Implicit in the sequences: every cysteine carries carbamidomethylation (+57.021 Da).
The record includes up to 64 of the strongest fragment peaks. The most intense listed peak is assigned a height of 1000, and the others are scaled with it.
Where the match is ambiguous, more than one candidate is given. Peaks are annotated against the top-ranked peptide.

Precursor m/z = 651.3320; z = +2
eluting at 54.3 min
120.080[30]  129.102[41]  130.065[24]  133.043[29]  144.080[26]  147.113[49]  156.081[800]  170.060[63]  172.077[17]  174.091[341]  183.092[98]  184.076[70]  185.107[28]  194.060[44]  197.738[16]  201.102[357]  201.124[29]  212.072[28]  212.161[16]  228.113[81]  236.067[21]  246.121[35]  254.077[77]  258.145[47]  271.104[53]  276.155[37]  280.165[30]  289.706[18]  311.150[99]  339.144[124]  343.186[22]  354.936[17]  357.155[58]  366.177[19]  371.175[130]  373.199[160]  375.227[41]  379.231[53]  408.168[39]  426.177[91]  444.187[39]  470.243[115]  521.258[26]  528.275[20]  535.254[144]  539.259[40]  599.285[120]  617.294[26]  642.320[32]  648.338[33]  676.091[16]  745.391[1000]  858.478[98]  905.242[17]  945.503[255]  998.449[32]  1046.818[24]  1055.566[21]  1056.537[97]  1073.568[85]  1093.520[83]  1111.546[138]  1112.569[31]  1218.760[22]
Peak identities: y1 +K at 147.113, y2 +E at 276.155, y3 +V at 375.227, y4 +C at 535.254, y5 +L at 648.338, y6 +P at 745.391, y6²⁺ at 373.199, y7 +I at 858.478, y8 +S at 945.503, y9 +Q at 1073.568, b2 +[Acetyl]-WQ at 357.155, b3 +S at 444.187, y1-H2O at 129.102, y2-H2O at 258.145, y9-NH3 at 1056.537, b2-H2O at 339.144, b3-H2O at 426.177, b4-H2O at 539.259, a1 at 201.102, precursor-H2O²⁺ at 642.320, internal SI at 201.124, internal PLC at 371.175, internal PLCV at 470.243, internal PLCVE at 599.285, imm. C(cam) at 133.043
What it could be:
- [Acetyl]-WQSIPLCVEK, probability 99%
Modifications: acetylation on the N-terminus
Theoretical neutral mass: 1300.6486 Da
Precursor error: +0.7 ppm
From protein: Complement factor H (CFH, P08603)
Protein's organism: Homo sapiens
Measured neutral mass: 1300.649 Da
Residues the ladder does not order: none

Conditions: The specimen is from Homo sapiens. The sample was digested using trypsin. Fragmentation was done with HCD.